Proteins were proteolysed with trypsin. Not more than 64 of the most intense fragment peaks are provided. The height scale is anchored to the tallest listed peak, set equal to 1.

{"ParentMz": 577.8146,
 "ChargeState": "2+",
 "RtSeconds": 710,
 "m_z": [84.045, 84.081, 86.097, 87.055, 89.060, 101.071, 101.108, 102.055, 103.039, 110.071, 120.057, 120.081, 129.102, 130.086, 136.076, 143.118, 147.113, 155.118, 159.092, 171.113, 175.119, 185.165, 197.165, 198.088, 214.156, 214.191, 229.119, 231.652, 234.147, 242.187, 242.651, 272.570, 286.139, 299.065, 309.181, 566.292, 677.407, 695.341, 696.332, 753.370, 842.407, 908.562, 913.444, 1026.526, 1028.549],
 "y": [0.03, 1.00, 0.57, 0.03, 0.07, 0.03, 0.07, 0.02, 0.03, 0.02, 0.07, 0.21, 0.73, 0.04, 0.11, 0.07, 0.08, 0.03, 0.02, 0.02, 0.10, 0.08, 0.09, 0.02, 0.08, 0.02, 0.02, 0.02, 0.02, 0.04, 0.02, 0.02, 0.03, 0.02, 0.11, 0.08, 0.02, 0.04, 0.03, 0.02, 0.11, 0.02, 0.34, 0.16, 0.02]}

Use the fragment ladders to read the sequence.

The neutral mass is 1153.615 Da for the 2+ precursor at m/z 577.8146.

The y series goes from the C-terminus, and its starting value is water plus a proton (19.018):
y1 175.119: +156.101 = R
y? 566.292: +391.173 = residues left unassigned
y? 695.341: +129.049 = E
y? 842.407: +147.066 = F
y? 913.444: +71.037 = A
y? 1026.526: +113.082 = L/I
The last y ion falls 128.10 short of MH+, which corresponds to K

These steps get as far as KLAFE{391.173}R, leaving the gaps open. Any L could be I.

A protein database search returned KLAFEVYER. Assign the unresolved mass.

The gap of 391.173 is VYE, calculated 391.174.
The whole peptide comes to 1153.613 Da, against 1153.615 measured.

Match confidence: 99%
Annotation:
175.12: y1
566.29: y4
695.34: y5
842.41: y6
913.44: y7
1026.53: y8
242.19: b2
101.11: a1
214.19: a2
84.05: immonium E-H2O
84.08: immonium K-NH3
86.10: immonium L/I
102.06: immonium E
120.08: immonium F
136.08: immonium Y